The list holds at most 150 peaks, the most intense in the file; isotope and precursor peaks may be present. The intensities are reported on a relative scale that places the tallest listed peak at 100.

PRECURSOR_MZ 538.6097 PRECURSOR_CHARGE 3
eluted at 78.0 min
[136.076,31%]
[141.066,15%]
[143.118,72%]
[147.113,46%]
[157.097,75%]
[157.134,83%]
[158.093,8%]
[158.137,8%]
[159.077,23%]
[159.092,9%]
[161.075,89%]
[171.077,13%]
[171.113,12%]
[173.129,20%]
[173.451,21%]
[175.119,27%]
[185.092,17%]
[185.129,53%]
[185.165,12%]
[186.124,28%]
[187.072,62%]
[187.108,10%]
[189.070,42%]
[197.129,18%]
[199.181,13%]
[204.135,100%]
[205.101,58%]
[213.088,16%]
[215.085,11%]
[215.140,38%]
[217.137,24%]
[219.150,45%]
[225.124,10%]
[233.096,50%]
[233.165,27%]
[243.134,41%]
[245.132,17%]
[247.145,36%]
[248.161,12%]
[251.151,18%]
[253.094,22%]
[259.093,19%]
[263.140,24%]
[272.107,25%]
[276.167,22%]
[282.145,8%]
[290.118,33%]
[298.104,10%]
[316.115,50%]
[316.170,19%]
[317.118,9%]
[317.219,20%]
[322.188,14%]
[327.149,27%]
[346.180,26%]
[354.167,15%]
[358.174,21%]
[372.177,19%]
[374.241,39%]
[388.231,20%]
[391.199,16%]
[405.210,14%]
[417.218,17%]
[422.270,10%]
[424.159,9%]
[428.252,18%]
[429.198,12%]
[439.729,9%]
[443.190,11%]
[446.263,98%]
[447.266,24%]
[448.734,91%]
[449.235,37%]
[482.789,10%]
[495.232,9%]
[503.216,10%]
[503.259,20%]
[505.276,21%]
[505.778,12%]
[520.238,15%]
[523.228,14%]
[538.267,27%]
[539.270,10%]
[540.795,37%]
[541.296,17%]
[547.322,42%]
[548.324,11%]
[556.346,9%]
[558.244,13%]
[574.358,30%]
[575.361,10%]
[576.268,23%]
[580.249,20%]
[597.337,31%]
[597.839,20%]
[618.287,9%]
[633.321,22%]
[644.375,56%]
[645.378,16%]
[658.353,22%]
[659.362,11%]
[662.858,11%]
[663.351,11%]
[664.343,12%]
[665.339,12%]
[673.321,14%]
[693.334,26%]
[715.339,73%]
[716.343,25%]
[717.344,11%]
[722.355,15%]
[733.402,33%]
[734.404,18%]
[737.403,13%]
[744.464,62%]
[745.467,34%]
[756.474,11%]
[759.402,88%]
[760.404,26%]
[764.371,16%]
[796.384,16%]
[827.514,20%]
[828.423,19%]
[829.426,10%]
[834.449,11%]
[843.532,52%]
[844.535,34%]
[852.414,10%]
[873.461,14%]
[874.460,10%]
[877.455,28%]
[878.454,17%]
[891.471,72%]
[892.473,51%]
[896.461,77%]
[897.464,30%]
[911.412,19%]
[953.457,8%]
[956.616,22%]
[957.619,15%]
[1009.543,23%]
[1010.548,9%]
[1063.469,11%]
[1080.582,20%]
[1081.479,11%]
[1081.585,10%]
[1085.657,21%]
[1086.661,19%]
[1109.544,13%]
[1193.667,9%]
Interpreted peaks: 147.113: y1 +K | 204.135: y2 +G | 317.219: y3 +I | 374.241: y4 +G | 644.375: y8 | 759.402: y9 +N[Deamidated] | 896.461: y10 +H | 448.734: y10(2+) | 1009.543: y11 +L | 505.276: y11(2+) | 1080.582: y12 +A | 540.795: y12(2+) | 1193.667: y13 +I | 597.337: y13(2+) | 662.858: y14(2+) +M | 189.070: b2 +GM | 290.118: b3 +T | 186.124: y2-H2O | 187.108: y2-NH3 | 272.107: b3-H2O | 161.075: a2 | 316.170: internal MIA | 322.188: internal ALH | 346.180: internal TMI | 417.218: internal TMIA | 449.235: y10(2+) isotope | 505.778: y11(2+) isotope | 541.296: y12(2+) isotope | 597.839: y13(2+) isotope | 645.378: y8 isotope | 760.404: y9 isotope | 897.464: y10 isotope | 1010.548: y11 isotope | 1081.585: y12 isotope
Candidate sequences:
1. GMTMIALHN[Deamidated]GGGVGIGK (confidence 0.99)
Mods: deamidation on N9; Molecular formula: C68H116N20O21S2; Calculated monoisotopic mass: 1612.8065 Da; Precursor error: +0.5 ppm; Intensity explained: 30%; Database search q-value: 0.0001; Measured neutral mass: 1612.807 Da; Residues whose order the peaks leave open: G1-M2, G10-V13

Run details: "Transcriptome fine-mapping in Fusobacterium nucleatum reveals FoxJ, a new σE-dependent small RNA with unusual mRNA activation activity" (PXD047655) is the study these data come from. The sample under study is from Fusobacterium nucleatum subsp. nucleatum ATCC 23726. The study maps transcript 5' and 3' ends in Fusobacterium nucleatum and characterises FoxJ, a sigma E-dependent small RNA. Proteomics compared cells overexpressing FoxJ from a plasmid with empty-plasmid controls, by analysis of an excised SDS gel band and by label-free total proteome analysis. The protease here was trypsin. Instrument used: Orbitrap Fusion. Fragmentation used: HCD.